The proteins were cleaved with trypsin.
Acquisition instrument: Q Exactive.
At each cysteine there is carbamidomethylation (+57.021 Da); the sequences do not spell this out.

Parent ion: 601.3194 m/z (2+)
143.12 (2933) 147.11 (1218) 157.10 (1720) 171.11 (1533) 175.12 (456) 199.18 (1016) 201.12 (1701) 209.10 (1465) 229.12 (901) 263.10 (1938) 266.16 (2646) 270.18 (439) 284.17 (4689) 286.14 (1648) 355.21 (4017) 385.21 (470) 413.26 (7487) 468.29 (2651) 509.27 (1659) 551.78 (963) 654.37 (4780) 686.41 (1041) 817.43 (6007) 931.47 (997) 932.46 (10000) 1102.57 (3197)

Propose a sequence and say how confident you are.
VGIN[+0.9840]YWLAHK 0.99

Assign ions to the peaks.
143.12 (internal GI-CO); 147.11 (y1+); 157.10 (b2+); 171.11 (internal GI); 201.12 (internal IN[+0.9840]-CO); 209.10 (internal AH); 229.12 (internal IN[+0.9840]); 266.16 (y2-H2O+); 270.18 (b3+); 284.17 (y2+); 286.14 (internal GIN[+0.9840]); 355.21 (y3+); 385.21 (b4+); 468.29 (y4+); 551.78 (y9++); 654.37 (y5+); 817.43 (y6+); 932.46 (y7+); 1102.57 (y9+)

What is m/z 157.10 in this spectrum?
m/z 157.10 = b2+; the first 2 residues (VG), charge 1+.

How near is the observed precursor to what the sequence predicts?
A theoretical m/z of 601.3218 puts the error at -4.1 ppm.

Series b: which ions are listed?
b2, b3 and b4.

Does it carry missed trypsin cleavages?
Missed cleavages: none.